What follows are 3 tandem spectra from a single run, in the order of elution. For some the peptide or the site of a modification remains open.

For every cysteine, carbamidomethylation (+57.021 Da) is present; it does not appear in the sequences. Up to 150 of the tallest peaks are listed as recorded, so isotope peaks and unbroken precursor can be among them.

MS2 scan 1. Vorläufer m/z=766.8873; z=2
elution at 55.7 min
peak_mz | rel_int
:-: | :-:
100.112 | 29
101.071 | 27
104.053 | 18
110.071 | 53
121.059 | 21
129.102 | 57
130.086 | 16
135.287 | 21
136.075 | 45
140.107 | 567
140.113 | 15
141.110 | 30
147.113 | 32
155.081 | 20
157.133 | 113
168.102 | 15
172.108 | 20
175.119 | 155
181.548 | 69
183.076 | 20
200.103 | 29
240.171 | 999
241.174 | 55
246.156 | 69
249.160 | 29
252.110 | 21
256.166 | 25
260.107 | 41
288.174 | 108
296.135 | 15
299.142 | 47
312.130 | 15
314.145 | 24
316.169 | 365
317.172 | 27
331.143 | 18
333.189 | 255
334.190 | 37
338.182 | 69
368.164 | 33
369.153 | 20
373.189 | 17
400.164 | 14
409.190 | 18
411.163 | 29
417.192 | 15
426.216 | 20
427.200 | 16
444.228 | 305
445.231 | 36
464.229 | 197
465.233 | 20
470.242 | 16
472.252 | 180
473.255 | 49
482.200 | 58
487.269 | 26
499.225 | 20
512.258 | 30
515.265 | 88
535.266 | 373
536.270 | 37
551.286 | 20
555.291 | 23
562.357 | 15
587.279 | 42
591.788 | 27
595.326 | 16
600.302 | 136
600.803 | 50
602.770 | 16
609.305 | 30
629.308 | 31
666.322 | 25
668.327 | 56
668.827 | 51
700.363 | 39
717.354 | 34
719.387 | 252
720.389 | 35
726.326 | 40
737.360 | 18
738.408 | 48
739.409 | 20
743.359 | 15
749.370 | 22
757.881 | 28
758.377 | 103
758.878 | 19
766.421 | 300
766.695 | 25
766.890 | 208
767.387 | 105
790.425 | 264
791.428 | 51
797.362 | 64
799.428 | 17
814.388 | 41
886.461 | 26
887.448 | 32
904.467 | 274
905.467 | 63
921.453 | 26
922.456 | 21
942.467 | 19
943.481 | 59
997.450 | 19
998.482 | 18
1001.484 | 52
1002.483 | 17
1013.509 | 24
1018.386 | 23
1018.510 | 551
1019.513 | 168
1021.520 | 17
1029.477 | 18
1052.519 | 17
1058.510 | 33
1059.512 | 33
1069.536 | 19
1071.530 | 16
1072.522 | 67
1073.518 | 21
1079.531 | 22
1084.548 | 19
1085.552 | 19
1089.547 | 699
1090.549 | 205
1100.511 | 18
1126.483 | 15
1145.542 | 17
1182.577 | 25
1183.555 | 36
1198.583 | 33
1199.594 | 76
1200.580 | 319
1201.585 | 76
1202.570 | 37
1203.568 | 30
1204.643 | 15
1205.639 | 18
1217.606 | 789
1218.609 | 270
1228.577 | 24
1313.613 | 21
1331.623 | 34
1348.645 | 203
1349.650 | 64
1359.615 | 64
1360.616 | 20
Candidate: K[Propionyl]MQANNAK[Propionyl]AMSAR (0.85)
Fragment ions:
mz,ion
101.071,imm Q
104.053,imm M
157.133,a1
172.108,internal-QA-CO
175.119,y1
200.103,internal-QA
246.156,y2
256.166,internal-AK[Propionyl]
260.107,internal-MQ
288.174,a2
299.142,b2-NH3
314.145,internal-QAN
316.169,b2
317.172,b2 13C
331.143,internal-MQA
333.189,y3
334.190,y3 13C
426.216,b3-H2O
427.200,b3-NH3
444.228,b3
445.231,b3 13C
464.229,y4
465.233,y4 13C
487.269,a4
515.265,b4
535.266,y5
536.270,y5 13C
591.788,b10-H2O^2+
600.302,y11-H2O^2+
600.803,y11-H2O^2+ 13C
609.305,y11^2+
629.308,b5
719.387,y6
720.389,y6 13C
726.326,b6-NH3
757.881,parent-H2O^2+
758.377,parent-NH3^2+
758.878,parent-NH3^2+ 13C
766.890,parent^2+
767.387,parent^2+ 13C
790.425,y7
791.428,y7 13C
797.362,b7-NH3
814.388,b7
886.461,y8-H2O
887.448,y8-NH3
904.467,y8
905.467,y8 13C
1001.484,y9-NH3
1002.483,y9-NH3 13C
1018.510,y9
1019.513,y9 13C
1052.519,b9-NH3
1071.530,y10-H2O
1072.522,y10-NH3
1073.518,y10-NH3 13C
1089.547,y10
1090.549,y10 13C
1182.577,b10-H2O
1183.555,b10-NH3
1199.594,y11-H2O
1200.580,b10
1201.585,b10 13C
1217.606,y11
1218.609,y11 13C
1331.623,y12-NH3
1348.645,y12
1349.650,y12 13C

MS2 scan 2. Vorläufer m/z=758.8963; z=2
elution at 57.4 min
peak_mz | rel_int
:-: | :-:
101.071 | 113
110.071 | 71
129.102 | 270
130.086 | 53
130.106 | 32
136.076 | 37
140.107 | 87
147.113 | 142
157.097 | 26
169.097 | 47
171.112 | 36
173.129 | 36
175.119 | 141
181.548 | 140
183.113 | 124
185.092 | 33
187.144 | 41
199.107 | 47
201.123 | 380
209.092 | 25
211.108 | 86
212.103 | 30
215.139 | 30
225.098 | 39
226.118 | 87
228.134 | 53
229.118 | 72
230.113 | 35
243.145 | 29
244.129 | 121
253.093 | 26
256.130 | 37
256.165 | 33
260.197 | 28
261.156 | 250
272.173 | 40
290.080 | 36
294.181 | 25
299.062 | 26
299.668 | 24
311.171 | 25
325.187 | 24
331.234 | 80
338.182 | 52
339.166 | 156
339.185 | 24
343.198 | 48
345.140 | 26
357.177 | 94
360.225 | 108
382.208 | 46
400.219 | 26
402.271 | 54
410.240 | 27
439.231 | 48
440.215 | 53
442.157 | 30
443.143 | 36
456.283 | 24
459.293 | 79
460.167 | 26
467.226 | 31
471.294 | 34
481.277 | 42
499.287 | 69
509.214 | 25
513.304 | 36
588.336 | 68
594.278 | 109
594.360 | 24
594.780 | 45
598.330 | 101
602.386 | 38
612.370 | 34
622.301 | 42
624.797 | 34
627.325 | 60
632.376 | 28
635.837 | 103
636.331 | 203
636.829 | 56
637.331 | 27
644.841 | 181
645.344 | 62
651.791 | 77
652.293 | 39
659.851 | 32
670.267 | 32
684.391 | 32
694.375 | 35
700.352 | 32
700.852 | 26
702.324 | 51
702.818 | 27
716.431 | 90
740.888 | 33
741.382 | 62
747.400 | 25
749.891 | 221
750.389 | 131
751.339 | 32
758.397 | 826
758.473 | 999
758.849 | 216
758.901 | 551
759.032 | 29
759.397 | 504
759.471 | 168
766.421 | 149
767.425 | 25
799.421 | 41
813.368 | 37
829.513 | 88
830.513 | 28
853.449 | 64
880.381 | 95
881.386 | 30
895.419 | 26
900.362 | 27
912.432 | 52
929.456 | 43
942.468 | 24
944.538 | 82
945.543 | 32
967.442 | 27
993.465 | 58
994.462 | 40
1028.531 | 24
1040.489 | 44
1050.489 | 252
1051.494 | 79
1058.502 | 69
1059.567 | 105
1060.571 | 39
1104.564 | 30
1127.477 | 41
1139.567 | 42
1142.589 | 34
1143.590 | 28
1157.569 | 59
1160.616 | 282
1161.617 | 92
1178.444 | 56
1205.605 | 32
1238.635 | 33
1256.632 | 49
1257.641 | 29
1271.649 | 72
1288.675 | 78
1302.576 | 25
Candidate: EVQTN[Deamidated]DLKEVVNK (0.99)
Fragment ions:
mz,ion
101.071,imm Q
129.102,y1-H2O
130.086,y1-NH3
130.106,y1-H2O 13C
147.113,y1
201.123,a2
211.108,b2-H2O
212.103,internal-QT-H2O
228.134,internal-VQ
229.118,b2
230.113,internal-QT
243.145,y2-H2O
244.129,y2-NH3
261.156,y2
339.166,b3-H2O
343.198,y3-NH3
345.140,internal-QTN[Deamidated]
357.177,b3
360.225,y3
440.215,b4-H2O
456.283,internal-KEVV
459.293,y4
460.167,internal-QTN[Deamidated]D
588.336,y5
635.837,y11-H2O^2+
636.331,y11-NH3^2+
636.829,y11-NH3^2+ 13C
637.331,y11-NH3^2+ 13C2
644.841,y11^2+
645.344,y11^2+ 13C
670.267,b6-H2O
694.375,y12^2+
716.431,y6
749.891,parent-H2O^2+
750.389,parent-H2O^2+ 13C
758.901,parent^2+
759.397,parent^2+ 13C
829.513,y7
830.513,y7 13C
912.432,b8-NH3
929.456,b8
944.538,y8
945.543,y8 13C
1040.489,b9-H2O
1058.502,b9
1059.567,y9
1060.571,y9 13C
1139.567,b10-H2O
1157.569,b10
1160.616,y10
1161.617,y10 13C
1238.635,b11-H2O
1256.632,b11
1257.641,b11 13C
1271.649,y11-NH3
1288.675,y11

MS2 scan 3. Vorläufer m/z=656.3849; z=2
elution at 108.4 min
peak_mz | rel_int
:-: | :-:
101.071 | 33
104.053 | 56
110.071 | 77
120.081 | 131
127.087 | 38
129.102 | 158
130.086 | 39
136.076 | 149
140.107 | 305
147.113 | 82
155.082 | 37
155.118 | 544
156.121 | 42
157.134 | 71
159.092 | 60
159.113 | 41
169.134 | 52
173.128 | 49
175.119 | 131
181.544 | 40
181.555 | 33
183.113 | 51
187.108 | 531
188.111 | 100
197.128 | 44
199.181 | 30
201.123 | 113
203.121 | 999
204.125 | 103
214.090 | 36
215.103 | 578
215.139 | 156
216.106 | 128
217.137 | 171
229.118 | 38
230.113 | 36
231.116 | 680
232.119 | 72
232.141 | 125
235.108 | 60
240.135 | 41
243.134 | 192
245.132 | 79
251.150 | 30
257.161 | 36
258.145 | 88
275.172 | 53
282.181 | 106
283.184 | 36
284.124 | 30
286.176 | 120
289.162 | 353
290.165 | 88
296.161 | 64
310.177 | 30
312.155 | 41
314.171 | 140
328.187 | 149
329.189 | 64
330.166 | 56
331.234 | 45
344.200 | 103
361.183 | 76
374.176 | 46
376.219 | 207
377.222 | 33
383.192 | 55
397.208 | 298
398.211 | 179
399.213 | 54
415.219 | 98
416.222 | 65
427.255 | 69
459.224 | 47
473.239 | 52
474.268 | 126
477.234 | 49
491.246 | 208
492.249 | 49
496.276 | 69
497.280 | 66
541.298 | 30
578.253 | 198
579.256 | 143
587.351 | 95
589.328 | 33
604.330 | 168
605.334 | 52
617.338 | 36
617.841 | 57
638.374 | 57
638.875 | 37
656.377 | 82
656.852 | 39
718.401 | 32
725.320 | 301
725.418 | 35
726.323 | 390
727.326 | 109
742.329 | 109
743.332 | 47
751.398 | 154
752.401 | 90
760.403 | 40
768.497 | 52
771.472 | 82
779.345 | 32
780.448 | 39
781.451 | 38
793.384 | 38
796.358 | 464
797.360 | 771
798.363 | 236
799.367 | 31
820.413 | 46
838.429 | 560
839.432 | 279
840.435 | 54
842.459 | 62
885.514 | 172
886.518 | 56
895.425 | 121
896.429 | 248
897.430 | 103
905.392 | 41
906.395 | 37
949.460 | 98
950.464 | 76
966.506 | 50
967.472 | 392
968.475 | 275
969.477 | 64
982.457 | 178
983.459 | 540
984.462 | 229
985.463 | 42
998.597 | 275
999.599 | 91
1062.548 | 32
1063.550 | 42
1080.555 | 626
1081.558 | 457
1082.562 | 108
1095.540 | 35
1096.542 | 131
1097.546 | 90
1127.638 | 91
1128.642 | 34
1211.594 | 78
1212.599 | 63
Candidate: K[Propionyl]ELNK[Propionyl]ILEGR (0.40)
Fragment ions:
mz,ion
157.134,a1
175.119,y1
232.141,y2
286.176,a2
296.161,b2-H2O
314.171,b2
361.183,y3
427.255,b3
474.268,y4
541.298,b4
587.351,y5
725.418,b5
771.472,y6
885.514,y7
886.518,y7 13C
998.597,y8
999.599,y8 13C
1127.638,y9
1128.642,y9 13C

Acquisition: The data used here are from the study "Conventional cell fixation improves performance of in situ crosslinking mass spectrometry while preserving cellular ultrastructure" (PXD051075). The study covers Escherichia coli and Homo sapiens. Recorded for this sample: strain: A549; material: cells; treatment: 4% formaldehyde fixation; dose: 1 mM labeling reagent; time: 30 min labeling; medium: Ham's F-12K with 10% FBS. Protease for the digest: trypsin. The spectra come from Orbitrap Eclipse, and fragmentation was by HCD.